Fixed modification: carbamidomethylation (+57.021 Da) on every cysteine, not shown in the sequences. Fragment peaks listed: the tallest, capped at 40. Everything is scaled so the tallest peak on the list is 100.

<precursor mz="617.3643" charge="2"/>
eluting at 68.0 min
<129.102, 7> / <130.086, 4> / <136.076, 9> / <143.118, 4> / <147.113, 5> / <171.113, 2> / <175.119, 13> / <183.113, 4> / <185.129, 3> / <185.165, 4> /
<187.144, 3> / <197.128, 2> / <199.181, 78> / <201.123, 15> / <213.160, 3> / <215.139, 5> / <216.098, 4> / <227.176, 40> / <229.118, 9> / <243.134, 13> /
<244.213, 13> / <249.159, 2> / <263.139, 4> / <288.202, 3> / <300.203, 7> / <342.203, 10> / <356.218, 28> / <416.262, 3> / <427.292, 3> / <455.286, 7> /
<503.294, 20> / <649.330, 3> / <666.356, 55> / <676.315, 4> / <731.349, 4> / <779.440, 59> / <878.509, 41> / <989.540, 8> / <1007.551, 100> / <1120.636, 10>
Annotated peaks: Y immonium = 136.076 | y1 = 175.119 | internal-VL-CO = 185.165 | a2 = 199.181 | internal-EV-CO = 201.123 | internal-VL = 213.160 | internal-IE-CO = 215.139 | internal-SQ = 216.098 | b2 = 227.176 | internal-EV = 229.118 | internal-IE = 243.134 | y2 = 288.202 | internal-IEV = 342.203 | b3 = 356.218 | y3 = 416.262 | a4 = 427.292 | b4 = 455.286 | y4 = 503.294 | y5-NH3 = 649.330 | y5 = 666.356 | y6 = 779.440 | y7 = 878.509 | y8-H2O = 989.540 | y8 = 1007.551 | y9 = 1120.636
Rank 1: IIEVLYSQLR
ID confidence: 0.99
Mass error: +1.0 ppm; Backbone bonds with an ion: 9 of 9; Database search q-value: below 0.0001; Species: Entamoeba histolytica; Observed mass: 1232.714 Da; Residues the ladder does not order: none

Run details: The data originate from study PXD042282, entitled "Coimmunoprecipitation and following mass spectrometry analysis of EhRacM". Sample from Entamoeba histolytica HM-1:IMSS. The study asks which proteins bind the Rho small GTPase EhRacM, a negative regulator of macropinocytosis in Entamoeba histolytica. HA-tagged EhRacM and an empty HA vector (mock) were expressed in trophozoites, crosslinked, and immunoprecipitated with anti-HA. Three independent co-IP pairs were analysed by shotgun proteomics. Recorded for this sample: strain: HM-1:IMSS; material: trophozoites; genotype: HA-EhRacM overexpression; treatment: DSP crosslinking; medium: BIS medium; extract: anti-HA co-immunoprecipitation eluate. Peptides were produced with trypsin as the protease. Acquired on Orbitrap Fusion Lumos.